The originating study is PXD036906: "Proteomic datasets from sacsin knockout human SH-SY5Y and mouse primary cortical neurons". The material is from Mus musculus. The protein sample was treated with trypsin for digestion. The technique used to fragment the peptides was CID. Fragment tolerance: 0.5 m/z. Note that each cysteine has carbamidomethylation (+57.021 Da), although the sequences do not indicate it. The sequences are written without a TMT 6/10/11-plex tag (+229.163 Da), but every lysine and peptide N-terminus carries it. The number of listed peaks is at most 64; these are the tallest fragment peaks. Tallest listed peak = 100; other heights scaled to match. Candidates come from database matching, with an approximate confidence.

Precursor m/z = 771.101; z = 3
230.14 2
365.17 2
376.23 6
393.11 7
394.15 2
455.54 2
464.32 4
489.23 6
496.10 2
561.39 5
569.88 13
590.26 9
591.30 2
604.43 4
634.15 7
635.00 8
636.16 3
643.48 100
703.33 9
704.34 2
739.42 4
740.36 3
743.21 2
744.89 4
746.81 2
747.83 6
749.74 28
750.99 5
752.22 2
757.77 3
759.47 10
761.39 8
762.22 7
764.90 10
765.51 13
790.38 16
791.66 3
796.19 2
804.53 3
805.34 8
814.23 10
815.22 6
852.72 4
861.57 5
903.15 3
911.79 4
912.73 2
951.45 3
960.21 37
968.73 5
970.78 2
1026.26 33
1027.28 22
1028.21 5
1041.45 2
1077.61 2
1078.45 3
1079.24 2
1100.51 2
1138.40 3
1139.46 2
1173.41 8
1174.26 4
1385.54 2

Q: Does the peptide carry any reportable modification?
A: No modification to report.

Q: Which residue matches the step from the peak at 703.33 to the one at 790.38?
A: Gap: 87.05 | Match: serine (S) | Residue mass: 87.03

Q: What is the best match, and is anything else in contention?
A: YPGGPLPDFPNHSLTLK
Confidence in the match: near certain, 99%

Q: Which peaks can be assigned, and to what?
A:
y1 376.23
b1 393.11
b1 13C 394.15
y6²⁺ 464.32
y2 489.23
y8²⁺ 569.88
y3 590.26
y3 13C 591.30
y9²⁺ 643.48
y4 703.33
y4 13C 704.34
y11²⁺ 749.74
b12²⁺ 761.39
p-H2O³⁺ 764.90
y5 790.38
b13²⁺ 805.34
b6 814.23
b6 13C 815.22
y16²⁺ 960.21
b8 1026.26
b8 13C 1027.28
y7 1041.45
y8 1138.40
y8 13C 1139.46
b9 1173.41
b9 13C 1174.26

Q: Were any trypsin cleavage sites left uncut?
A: Zero missed sites.